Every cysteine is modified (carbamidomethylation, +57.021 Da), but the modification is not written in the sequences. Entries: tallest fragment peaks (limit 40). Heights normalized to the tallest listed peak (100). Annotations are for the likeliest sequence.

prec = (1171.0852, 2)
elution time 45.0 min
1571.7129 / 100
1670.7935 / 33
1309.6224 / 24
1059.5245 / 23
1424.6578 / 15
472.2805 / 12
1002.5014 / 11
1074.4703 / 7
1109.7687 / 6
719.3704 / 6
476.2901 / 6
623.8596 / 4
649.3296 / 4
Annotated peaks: y4 (476.2901) | y7 (719.3704) | y9 (1002.5014) | y10 (1059.5245) | y12 (1309.6224) | y13 (1424.6578) | y14 (1571.7129) | y15 (1670.7935)
Peptide call: GTAILNTVFDSYGPWAGDISTR
Confidence in the match: fairly confident, 90%
Other contenders: -
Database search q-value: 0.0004

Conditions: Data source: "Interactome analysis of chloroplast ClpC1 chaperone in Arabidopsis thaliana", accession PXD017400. Sample species: Arabidopsis thaliana. Sample conditions: material: rosette leaf, StrepTactin affinity eluate. The protease used was trypsin. Instrument | Q Exactive.